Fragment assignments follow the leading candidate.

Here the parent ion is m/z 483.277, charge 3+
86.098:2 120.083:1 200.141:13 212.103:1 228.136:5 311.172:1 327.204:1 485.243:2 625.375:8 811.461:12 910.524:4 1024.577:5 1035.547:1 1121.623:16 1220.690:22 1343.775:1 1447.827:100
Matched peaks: 625.375 -> y5, 811.461 -> y6, 910.524 -> y7, 1024.577 -> y8, 1121.623 -> y9, 1220.690 -> y10, 228.136 -> b2, 327.204 -> b3, 200.141 -> a2, 1447.827 -> precursor, 212.103 -> int PN, 311.172 -> int VPN, 86.098 -> L/I immonium
Assignment: NIVPNVWSLHIR
Chance of being right: 99%
Modifications: none
Elemental formula: C67H106N20O16
Monoisotopic mass: 1446.8096 Da
Share of listed intensity explained: 97%
Observed mass: 1446.809 Da
Stretches of unproven order: N1-I2, S8-R12

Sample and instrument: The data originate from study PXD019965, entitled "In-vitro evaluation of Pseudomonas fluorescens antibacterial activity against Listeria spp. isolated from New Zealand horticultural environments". The sample was prepared from Pseudomonas fluorescens. Enzyme used for proteolysis: trypsin. MS used: TripleTOF 6600.